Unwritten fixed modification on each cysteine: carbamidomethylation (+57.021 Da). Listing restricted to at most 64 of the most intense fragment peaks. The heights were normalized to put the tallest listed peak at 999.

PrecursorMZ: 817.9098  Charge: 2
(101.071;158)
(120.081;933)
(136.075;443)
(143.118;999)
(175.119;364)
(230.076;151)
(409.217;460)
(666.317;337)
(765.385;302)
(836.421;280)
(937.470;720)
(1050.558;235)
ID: LNDNQLTAVAADSFR
Confidence: 0.99
PTMs: none | Molecular formula: C69H111N21O25 | Mass error: -0.6 ppm | Bonds covered: 7 of 14 | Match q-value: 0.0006 | Cleavage: one end was not made by the enzyme | Order not shown by the fragments: L1-Q5, A10-D12, S13-F14
Annotated peaks:
y1 +R 175.119
y3 +SF 409.217
y6 +AAD 666.317
y7 +V 765.385
y8 +A 836.421
y9 +T 937.470
y10 +L 1050.558
internal ND 230.076
Imm-Q 101.071
Imm-F 120.081

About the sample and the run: Species: Rattus norvegicus. Recorded for this sample: method: nanoLC-MS/MS, data-dependent acquisition, label-free. Digestion enzyme: trypsin.